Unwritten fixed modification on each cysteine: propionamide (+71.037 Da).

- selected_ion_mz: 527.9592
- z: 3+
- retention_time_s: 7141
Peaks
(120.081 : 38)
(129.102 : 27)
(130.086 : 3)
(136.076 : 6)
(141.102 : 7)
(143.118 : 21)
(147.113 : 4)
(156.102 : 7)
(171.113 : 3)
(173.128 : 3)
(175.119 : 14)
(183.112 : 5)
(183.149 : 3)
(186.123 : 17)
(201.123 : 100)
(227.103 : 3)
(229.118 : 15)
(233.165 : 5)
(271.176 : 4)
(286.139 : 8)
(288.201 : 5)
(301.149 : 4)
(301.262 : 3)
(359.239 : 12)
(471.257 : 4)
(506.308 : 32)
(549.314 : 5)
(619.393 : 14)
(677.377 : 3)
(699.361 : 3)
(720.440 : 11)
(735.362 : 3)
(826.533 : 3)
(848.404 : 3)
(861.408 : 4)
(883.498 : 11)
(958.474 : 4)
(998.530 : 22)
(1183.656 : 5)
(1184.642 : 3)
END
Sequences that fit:
- DIGIGKDYTLFALR, confident, 99%
Theoretical neutral mass: 1580.8562 Da | Intensity explained: 78% | Backbone bonds with an ion: 11 of 13 | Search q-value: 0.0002
Assignments:
201.123 → a2+
120.081 → imm(F)
506.308 → y4+
998.530 → y8+
143.118 → int IG-CO
186.123 → int GK
229.118 → b2+
619.393 → y5+
175.119 → y1+
359.239 → y3+
720.440 → y6+
883.498 → y7+
286.139 → b3+
136.076 → imm(Y)
1183.656 → y10+
288.201 → y2+
301.149 → int GKD
271.176 → y2-NH3+
171.113 → int IG
677.377 → y12++
699.361 → b7+

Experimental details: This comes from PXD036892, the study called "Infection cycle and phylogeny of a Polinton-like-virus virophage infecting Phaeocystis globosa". Sample details: method: Q Exactive HF. The enzyme used for digestion was trypsin. Fragment ions were generated by HCD.